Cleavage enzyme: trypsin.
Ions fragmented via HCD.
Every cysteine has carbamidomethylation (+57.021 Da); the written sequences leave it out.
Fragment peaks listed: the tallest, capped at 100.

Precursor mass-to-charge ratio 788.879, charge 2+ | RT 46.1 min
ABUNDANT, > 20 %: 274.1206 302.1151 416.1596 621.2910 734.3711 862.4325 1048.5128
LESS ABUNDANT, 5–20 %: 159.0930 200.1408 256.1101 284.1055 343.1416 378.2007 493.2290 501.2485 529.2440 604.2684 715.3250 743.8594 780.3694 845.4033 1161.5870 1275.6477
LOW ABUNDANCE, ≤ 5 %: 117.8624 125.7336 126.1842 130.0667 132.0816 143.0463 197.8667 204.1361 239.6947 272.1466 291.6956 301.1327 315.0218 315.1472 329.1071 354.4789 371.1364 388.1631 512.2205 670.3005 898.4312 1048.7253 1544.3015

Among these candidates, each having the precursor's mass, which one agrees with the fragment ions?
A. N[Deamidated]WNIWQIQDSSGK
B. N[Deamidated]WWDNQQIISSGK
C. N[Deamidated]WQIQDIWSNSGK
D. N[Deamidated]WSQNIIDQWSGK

Candidate A.

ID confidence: very strong, 98%
Fragment matches:
- 159.09: immonium W
- 204.14: y2
- 274.12: a2
- 284.11: b2-H2O
- 301.13: WN internal
- 302.12: b2
- 315.15: WQ internal
- 378.20: y4
- 388.16: a3
- 416.16: b3
- 493.23: y5
- 501.25: a4
- 512.22: b4-NH3
- 529.24: b4
- 621.29: y6
- 715.33: b5
- 734.37: y7
- 780.37: prec-NH3²⁺
- 845.40: y8-NH3
- 862.43: y8
- 1048.51: y9
- 1275.65: y11